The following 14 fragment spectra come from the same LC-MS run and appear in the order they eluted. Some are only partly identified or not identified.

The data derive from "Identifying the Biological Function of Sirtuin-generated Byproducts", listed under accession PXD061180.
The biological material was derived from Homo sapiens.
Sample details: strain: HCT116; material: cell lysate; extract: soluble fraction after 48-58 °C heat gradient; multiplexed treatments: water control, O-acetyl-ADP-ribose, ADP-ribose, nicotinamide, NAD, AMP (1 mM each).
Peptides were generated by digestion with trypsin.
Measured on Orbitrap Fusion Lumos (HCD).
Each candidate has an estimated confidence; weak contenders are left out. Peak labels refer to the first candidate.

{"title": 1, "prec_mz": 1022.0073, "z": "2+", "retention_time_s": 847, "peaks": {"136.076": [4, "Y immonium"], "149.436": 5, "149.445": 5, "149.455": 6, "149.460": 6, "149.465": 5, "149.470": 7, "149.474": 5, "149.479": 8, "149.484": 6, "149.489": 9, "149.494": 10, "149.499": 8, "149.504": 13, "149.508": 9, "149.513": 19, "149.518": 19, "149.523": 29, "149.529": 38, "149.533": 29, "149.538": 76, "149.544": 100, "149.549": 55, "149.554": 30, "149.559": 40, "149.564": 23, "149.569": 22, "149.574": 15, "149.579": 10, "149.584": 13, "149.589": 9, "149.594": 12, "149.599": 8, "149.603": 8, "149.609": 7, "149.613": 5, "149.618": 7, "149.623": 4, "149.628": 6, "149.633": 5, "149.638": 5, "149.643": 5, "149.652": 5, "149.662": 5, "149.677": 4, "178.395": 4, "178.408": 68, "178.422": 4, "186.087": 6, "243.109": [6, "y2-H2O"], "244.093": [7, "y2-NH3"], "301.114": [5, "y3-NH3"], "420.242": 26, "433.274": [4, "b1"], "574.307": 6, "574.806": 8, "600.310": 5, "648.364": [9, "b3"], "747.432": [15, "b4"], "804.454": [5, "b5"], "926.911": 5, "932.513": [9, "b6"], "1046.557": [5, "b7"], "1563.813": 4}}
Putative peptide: (+304.21)-QTNVGQNTSVSAAYGQN [85%]
Modified residues: a TMTpro tag on the N-terminus | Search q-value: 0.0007 | Specificity: one end was not made by the enzyme

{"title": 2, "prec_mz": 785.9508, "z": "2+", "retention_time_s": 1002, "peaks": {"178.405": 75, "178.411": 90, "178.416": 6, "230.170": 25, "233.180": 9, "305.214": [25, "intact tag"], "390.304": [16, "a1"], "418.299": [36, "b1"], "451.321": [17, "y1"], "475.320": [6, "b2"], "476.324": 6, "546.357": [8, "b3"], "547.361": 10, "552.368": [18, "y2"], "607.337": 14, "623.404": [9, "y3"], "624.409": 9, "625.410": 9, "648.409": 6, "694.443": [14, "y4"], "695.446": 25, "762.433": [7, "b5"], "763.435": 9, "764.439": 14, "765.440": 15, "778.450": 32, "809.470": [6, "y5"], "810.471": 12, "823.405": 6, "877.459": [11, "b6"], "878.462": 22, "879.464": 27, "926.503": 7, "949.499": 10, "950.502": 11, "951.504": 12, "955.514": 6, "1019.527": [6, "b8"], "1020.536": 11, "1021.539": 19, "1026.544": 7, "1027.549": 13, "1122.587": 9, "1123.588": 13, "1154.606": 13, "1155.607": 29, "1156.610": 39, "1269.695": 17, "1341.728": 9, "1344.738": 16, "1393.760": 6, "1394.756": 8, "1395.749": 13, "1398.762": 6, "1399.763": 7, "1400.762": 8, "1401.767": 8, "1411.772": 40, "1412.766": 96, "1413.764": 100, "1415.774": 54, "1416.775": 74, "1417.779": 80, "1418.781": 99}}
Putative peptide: (+304.21)-IGATDDAATK(+304.21) [90%]
Modified residues: a TMTpro tag on the N-terminus and a TMTpro tag on K10 | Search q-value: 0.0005 | Specificity: one end was not made by the enzyme

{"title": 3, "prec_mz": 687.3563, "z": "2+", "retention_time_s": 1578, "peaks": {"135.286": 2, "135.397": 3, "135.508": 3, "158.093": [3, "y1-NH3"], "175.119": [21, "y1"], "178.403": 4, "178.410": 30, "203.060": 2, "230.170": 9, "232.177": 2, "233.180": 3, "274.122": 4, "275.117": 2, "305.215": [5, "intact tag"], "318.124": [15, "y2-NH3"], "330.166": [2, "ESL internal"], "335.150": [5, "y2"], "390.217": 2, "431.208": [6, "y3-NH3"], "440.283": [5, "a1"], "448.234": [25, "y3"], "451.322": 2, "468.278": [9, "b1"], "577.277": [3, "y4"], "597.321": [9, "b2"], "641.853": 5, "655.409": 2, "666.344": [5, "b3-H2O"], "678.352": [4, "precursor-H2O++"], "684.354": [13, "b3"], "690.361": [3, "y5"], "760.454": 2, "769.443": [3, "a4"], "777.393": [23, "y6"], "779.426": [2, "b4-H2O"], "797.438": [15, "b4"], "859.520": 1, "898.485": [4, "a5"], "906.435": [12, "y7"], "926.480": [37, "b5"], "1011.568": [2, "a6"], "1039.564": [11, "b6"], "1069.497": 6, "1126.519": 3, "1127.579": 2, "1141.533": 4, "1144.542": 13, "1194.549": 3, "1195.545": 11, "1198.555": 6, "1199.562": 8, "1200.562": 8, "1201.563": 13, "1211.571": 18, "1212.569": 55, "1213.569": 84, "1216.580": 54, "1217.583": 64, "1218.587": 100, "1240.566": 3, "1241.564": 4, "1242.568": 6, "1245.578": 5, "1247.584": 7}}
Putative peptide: (+304.21)-YESLELC(+57.02)R [99%]
Modified residues: a TMTpro tag on the N-terminus and carbamidomethylation on C7 | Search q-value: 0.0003

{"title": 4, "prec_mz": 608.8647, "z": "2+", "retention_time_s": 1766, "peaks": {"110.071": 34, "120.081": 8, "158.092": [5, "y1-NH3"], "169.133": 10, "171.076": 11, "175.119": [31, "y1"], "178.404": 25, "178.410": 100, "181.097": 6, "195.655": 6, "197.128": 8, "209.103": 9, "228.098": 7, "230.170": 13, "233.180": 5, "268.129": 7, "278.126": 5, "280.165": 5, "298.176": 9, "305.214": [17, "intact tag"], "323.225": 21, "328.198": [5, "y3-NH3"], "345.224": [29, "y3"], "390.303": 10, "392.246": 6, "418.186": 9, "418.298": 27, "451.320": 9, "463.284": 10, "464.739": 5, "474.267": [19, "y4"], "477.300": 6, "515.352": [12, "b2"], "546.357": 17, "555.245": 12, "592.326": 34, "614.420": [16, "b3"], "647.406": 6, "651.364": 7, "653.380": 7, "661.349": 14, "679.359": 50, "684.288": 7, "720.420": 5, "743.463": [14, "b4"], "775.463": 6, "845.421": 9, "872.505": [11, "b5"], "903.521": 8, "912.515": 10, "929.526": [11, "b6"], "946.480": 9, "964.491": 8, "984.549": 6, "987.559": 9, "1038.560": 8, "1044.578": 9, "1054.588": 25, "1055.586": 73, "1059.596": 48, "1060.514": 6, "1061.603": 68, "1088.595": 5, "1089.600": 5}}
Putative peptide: (+304.21)-PLVEEGLR [99%]
Modified residues: a TMTpro tag on the N-terminus | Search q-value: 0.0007

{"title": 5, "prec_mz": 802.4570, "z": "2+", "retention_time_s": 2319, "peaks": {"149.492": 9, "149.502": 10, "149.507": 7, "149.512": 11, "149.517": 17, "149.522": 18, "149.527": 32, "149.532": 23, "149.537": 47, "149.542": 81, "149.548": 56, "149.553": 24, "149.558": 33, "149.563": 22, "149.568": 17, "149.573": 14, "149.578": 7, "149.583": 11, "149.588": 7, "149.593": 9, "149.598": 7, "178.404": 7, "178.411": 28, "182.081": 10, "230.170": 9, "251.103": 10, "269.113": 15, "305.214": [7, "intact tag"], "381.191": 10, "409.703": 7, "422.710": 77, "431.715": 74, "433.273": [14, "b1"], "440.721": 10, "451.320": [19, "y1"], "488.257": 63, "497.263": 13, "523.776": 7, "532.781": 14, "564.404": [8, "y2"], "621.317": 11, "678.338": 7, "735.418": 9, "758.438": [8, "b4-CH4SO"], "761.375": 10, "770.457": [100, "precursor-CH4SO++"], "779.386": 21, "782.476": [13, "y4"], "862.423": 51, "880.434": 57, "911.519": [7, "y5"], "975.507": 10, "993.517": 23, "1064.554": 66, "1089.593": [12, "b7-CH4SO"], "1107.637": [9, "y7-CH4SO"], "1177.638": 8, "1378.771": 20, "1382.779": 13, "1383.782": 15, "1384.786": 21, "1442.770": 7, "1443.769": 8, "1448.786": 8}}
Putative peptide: (+304.21)-QM(+15.99)LESMIK(+304.21) [75%]

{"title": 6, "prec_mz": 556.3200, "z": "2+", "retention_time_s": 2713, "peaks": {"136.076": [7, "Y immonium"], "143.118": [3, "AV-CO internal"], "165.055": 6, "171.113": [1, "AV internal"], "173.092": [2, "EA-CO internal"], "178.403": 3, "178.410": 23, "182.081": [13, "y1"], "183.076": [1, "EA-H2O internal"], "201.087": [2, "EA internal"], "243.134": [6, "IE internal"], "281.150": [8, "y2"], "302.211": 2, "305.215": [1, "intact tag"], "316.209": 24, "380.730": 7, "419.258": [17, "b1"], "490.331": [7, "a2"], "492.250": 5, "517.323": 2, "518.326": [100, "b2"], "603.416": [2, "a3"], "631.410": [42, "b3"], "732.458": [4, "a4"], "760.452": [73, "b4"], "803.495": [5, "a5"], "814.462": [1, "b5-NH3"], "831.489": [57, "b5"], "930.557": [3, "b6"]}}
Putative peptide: (+304.21)-NVIEAVY [99%]
Modified residues: a TMTpro tag on the N-terminus | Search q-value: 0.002 | Specificity: one end was not made by the enzyme

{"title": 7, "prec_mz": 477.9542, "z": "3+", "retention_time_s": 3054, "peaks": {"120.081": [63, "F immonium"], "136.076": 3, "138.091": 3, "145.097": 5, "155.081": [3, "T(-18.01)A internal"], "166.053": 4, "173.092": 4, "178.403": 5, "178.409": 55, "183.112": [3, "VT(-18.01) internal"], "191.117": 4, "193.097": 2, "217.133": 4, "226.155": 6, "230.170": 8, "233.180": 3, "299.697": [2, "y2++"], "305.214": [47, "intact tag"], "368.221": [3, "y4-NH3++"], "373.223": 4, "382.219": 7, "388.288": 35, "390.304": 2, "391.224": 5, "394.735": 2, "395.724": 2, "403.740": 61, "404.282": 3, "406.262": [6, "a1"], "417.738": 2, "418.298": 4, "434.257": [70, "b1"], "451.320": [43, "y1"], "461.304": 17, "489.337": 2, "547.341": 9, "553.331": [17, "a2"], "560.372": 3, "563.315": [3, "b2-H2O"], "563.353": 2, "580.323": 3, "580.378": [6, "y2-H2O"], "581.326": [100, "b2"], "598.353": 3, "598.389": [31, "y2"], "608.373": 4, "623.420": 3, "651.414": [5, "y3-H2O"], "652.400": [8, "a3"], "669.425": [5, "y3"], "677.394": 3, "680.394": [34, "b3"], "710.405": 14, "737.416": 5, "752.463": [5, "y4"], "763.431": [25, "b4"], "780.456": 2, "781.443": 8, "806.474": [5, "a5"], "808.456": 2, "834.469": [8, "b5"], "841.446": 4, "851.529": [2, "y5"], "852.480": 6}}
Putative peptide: (+304.21)-EFVT(-18.01)AFK(+304.21) [85%]
Modified residues: a TMTpro tag on the N-terminus, dehydration on T4 and a TMTpro tag on K7 | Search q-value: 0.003

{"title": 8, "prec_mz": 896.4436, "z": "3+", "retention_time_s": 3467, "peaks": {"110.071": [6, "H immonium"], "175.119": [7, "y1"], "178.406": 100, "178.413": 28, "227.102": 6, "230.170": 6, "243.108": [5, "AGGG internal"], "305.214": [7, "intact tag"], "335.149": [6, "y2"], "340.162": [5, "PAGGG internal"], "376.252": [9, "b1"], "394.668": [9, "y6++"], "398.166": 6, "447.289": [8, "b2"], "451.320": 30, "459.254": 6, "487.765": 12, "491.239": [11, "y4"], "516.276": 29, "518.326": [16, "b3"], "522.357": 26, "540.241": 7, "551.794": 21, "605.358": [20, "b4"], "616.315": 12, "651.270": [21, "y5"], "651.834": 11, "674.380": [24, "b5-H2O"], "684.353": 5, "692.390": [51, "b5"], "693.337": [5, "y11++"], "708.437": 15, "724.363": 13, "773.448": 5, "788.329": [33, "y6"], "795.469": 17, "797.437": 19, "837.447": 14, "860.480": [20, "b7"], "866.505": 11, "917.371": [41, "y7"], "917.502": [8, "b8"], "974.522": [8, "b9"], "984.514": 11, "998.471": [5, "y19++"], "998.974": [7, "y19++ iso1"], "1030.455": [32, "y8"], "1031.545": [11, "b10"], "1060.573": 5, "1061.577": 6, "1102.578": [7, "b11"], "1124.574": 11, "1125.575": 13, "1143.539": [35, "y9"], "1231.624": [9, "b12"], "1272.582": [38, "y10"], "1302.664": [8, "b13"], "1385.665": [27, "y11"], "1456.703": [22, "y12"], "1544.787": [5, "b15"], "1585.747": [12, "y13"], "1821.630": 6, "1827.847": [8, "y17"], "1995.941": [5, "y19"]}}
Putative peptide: (+304.21)-AAASSPAGGGAEALELLEHC(+57.02)GVC(+57.02)R [99%]
Modified residues: a TMTpro tag on the N-terminus, carbamidomethylation on C20 and carbamidomethylation on C23 | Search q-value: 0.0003 | Specificity: one end was not made by the enzyme

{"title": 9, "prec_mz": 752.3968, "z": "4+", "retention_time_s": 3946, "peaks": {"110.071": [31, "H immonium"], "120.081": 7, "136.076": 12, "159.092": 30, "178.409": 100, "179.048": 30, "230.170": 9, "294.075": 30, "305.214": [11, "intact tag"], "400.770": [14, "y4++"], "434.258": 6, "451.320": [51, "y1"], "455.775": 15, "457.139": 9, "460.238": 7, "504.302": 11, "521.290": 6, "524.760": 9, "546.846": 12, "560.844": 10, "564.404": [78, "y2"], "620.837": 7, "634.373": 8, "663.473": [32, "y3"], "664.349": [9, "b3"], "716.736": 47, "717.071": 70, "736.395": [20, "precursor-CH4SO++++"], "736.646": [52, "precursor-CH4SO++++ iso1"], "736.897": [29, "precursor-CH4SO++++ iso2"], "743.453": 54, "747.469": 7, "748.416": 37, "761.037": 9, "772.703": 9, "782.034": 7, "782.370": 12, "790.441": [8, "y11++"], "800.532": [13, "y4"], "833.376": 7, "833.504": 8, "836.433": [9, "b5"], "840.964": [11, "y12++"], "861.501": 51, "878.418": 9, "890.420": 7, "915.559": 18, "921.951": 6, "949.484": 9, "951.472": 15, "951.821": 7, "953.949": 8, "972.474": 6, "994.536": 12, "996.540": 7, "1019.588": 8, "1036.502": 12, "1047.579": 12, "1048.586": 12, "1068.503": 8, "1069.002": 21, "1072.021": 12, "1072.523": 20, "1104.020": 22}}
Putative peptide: (+304.21)-TEETATEM(+15.99)LTSELQTQAHVIK(+304.21) with a sodium ion in place of a proton (+21.982 Da); the site is not settled [40%]

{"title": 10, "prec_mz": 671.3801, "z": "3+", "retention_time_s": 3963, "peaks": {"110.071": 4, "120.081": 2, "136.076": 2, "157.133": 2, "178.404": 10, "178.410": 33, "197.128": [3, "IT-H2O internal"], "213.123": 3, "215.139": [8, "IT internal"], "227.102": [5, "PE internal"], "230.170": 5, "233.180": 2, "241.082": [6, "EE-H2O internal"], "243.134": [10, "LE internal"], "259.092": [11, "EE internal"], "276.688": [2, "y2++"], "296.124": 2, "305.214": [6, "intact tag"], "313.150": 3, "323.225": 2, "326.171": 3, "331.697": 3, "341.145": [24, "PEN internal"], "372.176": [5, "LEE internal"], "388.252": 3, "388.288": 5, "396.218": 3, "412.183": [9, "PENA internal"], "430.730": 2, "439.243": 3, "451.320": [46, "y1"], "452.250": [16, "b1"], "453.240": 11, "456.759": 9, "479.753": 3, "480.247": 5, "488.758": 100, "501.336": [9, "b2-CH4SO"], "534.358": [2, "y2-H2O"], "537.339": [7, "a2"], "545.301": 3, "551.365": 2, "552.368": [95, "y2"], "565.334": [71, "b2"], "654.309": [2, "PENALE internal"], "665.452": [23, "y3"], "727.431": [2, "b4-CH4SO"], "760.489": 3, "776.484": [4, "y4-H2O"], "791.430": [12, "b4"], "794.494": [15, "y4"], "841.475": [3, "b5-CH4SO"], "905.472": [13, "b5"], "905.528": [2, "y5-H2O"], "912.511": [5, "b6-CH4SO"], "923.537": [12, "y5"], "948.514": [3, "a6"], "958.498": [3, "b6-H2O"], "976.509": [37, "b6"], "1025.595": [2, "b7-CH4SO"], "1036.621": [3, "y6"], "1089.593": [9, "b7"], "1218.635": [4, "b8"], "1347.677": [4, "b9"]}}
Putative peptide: (+304.21)-M(+15.99)IPENALEEITK(+304.21) [99%]
Modified residues: a TMTpro tag on the N-terminus, oxidation on M1 and a TMTpro tag on K12 | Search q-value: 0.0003 | Specificity: one end was not made by the enzyme

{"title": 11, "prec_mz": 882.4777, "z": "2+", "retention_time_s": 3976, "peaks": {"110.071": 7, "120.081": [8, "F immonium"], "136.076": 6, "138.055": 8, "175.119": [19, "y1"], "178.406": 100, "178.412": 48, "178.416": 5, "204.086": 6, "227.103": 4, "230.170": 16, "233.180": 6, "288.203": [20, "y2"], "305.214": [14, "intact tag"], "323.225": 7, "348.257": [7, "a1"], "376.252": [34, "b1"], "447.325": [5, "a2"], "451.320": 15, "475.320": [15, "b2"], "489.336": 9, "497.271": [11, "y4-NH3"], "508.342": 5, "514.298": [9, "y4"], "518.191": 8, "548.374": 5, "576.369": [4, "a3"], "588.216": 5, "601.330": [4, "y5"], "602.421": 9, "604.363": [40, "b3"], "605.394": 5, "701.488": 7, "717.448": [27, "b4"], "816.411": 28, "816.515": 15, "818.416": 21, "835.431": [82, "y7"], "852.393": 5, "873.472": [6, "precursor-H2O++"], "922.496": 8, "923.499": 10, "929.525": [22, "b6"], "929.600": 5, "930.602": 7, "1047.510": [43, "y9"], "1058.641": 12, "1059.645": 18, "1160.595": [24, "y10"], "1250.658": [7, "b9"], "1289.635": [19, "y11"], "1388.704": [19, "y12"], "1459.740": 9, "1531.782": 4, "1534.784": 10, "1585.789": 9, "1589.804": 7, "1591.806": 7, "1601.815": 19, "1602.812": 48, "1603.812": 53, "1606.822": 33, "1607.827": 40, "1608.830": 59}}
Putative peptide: (+304.21)-AVELPDSFSPELR [99%]
Modified residues: a TMTpro tag on the N-terminus | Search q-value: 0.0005 | Specificity: one end was not made by the enzyme

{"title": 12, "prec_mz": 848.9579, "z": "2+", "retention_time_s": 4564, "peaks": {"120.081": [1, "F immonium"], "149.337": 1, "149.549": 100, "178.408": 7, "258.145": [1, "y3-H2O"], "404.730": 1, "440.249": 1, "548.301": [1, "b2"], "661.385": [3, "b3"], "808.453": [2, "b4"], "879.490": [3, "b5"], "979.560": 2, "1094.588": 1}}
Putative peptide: (+304.21)-QDLFAVDTQVGTV [90%]
Modified residues: a TMTpro tag on the N-terminus | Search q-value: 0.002 | Specificity: one end was not made by the enzyme

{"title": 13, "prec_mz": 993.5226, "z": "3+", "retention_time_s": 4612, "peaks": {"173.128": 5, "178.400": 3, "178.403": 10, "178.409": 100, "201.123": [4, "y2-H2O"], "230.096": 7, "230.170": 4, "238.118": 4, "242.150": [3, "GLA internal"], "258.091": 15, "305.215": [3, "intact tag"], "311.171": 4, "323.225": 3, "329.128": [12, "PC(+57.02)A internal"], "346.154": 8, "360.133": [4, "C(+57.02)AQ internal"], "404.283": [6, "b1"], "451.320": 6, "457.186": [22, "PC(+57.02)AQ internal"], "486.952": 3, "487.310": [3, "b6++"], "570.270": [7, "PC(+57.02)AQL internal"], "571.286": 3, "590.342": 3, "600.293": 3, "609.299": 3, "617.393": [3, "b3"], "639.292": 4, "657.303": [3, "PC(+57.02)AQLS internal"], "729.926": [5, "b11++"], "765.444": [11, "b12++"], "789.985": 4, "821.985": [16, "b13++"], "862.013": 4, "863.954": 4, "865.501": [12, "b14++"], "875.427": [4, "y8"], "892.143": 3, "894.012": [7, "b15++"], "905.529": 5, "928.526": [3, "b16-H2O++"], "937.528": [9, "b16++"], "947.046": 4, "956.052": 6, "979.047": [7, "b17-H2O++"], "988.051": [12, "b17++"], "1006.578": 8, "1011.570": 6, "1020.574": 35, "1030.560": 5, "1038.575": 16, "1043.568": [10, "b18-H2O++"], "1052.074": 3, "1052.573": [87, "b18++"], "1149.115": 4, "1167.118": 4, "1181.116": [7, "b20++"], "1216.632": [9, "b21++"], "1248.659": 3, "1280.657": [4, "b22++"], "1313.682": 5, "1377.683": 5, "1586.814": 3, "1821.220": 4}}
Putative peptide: (+304.21)-VNVTVRPGLAM(+15.99)ALSGSTEPC(+57.02)AQLSIS [80%]; alternatively (+304.21)-VNVTVRP(+15.99)GLAMALSGSTEPC(+57.02)AQLSIS [15%]
The peaks do not settle the modification site.

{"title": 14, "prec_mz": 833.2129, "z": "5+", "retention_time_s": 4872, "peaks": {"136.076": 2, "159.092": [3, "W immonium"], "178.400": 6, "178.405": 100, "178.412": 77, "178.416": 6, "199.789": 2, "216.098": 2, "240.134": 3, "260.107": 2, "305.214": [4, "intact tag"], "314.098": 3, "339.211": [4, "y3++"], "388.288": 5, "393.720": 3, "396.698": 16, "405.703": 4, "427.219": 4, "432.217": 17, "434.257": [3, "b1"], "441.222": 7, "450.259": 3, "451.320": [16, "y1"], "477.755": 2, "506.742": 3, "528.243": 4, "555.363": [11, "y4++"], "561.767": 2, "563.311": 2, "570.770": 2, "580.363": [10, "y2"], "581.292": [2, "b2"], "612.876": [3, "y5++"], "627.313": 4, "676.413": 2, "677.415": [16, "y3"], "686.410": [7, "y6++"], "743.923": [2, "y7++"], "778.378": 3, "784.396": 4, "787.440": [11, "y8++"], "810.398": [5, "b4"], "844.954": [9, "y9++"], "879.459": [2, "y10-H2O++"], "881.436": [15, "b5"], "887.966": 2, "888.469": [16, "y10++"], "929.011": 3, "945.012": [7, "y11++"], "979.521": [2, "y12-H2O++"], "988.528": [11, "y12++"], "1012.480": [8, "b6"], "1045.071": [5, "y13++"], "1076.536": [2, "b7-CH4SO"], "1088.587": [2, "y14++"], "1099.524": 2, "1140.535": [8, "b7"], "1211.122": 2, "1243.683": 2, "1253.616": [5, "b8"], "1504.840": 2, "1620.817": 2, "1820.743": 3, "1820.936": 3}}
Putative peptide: (+304.21)-EM(+15.99)QTAMQISQSWDESLSLSDSDFDK(+304.21)PEK(+304.21) with an M+1 precursor [65%]; alternatively (+304.21)-EM(+15.99)QTAMQISQ(+0.98)SWDESLSLSDSDFDK(+304.21)PEK(+304.21) [30%]
Either deamidation, or the instrument picked a heavier isotope.